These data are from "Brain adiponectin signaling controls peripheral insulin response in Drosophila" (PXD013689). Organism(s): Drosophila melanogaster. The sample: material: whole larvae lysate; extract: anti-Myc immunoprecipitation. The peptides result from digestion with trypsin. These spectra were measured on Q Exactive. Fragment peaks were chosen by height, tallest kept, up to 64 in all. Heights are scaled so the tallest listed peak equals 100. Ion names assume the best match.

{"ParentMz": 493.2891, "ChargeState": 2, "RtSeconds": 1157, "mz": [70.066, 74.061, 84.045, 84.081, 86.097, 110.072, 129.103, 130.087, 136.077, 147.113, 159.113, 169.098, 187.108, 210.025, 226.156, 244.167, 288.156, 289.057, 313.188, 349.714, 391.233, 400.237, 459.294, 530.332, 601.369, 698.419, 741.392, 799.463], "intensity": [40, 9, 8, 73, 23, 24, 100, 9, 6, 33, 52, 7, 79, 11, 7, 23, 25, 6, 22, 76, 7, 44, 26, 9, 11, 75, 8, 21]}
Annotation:
ion	m/z
Imm-P	70.066
Imm-T	74.061
Imm-K-NH3	84.081
y1-H2O	129.103
y1-NH3	130.087
y1	147.113
a2	159.113
b2-H2O	169.098
b2	187.108
b3	288.156
int. PSK	313.188
y7²⁺	349.714
y8-H2O²⁺	391.233
y8²⁺	400.237
y4	459.294
y5	530.332
y6	601.369
y7	698.419
y8	799.463
Putative peptide: SVTPAAPSKK, very strong, 99%
Formula: C43H76N12O14 | Precursor error: +3.3 ppm | Bond coverage: 6 of 9 | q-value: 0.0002 | Neutral mass: 984.564 Da | Stretches of unproven order: S1-V2, P7-K9